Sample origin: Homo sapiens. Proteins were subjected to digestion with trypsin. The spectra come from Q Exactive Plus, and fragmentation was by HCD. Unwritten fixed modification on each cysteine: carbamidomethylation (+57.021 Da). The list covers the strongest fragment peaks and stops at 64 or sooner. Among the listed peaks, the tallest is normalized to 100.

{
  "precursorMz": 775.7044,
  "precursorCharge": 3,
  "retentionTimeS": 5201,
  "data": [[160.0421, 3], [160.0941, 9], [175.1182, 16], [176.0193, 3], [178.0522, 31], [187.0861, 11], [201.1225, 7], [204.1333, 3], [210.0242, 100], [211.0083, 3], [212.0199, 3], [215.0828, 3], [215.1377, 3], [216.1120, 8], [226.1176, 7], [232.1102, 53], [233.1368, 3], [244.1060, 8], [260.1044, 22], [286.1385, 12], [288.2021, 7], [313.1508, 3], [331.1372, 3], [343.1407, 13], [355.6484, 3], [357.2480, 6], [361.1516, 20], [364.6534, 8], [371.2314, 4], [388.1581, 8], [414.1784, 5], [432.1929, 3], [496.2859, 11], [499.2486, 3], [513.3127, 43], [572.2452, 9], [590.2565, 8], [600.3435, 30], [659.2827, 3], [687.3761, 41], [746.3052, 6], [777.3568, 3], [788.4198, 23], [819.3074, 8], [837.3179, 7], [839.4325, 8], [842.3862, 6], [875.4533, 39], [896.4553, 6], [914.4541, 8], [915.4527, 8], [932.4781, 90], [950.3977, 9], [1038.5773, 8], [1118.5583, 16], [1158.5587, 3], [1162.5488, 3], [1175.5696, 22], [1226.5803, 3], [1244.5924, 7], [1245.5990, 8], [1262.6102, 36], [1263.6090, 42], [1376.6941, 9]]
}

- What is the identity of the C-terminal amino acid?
  That is arginine (R).

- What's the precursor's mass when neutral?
  It comes to 2324.091 Da, via (m/z − 1.00728) × 3.

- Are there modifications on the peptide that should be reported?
  The answer is no.

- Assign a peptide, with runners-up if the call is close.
  #1 CVTAGTSCLISGWGSTSSPQLR (very high)

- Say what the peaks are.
    175.1182 y1 +R
  288.2021 y2 +L
  513.3127 y4 +PQ
  600.3435 y5 +S
  687.3761 y6 +S
  788.4198 y7 +T
  875.4533 y8 +S
  932.4781 y9 +G
  1118.5583 y10 +W
  1175.5696 y11 +G
  1262.6102 y12 +S
  260.1044 b2 +CV
  361.1516 b3 +T
  432.1929 b4 +A
  590.2565 b6 +GT
  837.3179 b8 +SC
  950.3977 b9 +L
  496.2859 y4-NH3
  914.4541 y9-H2O
  915.4527 y9-NH3
  1158.5587 y11-NH3
  1244.5924 y12-H2O
  343.1407 b3-H2O
  414.1784 b4-H2O
  572.2452 b6-H2O
  659.2827 b7-H2O
  819.3074 b8-H2O
  232.1102 a2
  201.1225 VT internal
  216.1120 GW-CO internal
  226.1176 PQ internal
  244.1060 GW internal
  313.1508 SPQ internal
  331.1372 SGW internal
  388.1581 SGWG internal
  1245.5990 y12-H2O isotope
  1263.6090 y12 isotope

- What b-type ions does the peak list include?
  b2, b3, b4, b6, b8 and b9.